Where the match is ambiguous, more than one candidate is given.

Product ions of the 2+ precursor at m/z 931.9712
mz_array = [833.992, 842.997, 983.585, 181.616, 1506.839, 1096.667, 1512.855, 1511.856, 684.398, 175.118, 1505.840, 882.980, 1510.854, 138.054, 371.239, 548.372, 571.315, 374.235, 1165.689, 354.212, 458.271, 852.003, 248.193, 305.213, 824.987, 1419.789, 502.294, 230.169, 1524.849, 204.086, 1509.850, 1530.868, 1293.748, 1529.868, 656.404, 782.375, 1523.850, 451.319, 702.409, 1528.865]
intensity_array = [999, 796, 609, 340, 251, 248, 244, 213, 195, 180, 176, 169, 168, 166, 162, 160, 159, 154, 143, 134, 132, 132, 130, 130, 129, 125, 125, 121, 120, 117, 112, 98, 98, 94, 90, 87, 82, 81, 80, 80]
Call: [TMTpro]-S[Phospho]QS[Phospho]LPTTLLSPVR - 98%
Molecular formula: C69[13C]7H134N18[15N]2O29P2; Error: +0.1 ppm; Intensity explained: 28%; Backbone bonds with an ion: 5 of 12; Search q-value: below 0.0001; Organism: Homo sapiens; Observed mass: 1861.928 Da
Labelled peaks: y1 = 175.12 | tag ion = 305.21 | y3-NH3 = 354.21 | y3 = 371.24 | y4 = 458.27 | b2-H3PO4 = 502.29 | b4-H3PO4 = 782.38 | p-H3PO4^2 = 882.98 | y9 = 983.59 | y10 = 1096.67 | y11-H3PO4 = 1165.69 | y12-H3PO4 = 1293.75

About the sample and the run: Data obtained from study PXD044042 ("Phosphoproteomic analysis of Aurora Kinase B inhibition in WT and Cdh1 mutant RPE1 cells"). The biological material was derived from Homo sapiens. The study asks how inhibition of Aurora kinase B with barasertib changes protein phosphorylation in wild-type and Cdh1 mutant RPE1 cells. Conditions were multiplexed with TMT16 labelling, and phosphopeptides were enriched and analysed; both runs hold the pooled labelled mix. Recorded for this sample: strain: RPE1; material: cells; tmt mix: wild type and Cdh1 mutant, barasertib and untreated. Proteins were subjected to digestion with trypsin. Instrument = Orbitrap Eclipse; fragmentation = HCD.